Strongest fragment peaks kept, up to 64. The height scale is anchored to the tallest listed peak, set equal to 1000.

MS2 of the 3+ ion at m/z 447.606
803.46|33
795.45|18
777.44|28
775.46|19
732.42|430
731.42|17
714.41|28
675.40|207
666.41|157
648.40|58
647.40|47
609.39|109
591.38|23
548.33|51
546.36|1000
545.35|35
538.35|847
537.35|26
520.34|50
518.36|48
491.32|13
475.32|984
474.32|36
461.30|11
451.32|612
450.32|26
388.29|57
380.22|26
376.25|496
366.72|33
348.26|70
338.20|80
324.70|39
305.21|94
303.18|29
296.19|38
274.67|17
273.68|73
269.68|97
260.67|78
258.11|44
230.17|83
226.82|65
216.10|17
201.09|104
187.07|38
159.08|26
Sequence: [+304.2071]-AVAEGASK[+304.2071]
Conf.: 0.99
Formula: C46[13C]14H103N11[15N]4O18
Bonds covered: 7 of 7
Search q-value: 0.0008
Labelled peaks: {"int AS": 159.08, "int EG": 187.07, "int AE": 201.09, "int GAS": 216.10, "int AEG": 258.11, "y2-H2O++": 260.67, "y2++": 269.68, "y3-H2O++": 296.19, "whole tag": 305.21, "y4-H2O++": 324.70, "a1": 348.26, "b1": 376.25, "y1": 451.32, "b2": 475.32, "a3": 518.36, "y2-H2O": 520.34, "y2": 538.35, "b3": 546.36, "y3-H2O": 591.38, "y3": 609.39, "a4": 647.40, "y4-H2O": 648.40, "y4": 666.41, "b4": 675.40, "b5-H2O": 714.41, "b5": 732.42, "a6": 775.46, "y5-H2O": 777.44, "y5": 795.45, "b6": 803.46}

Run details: The proteins were cleaved with trypsin. Spectra were acquired on Orbitrap Fusion Lumos.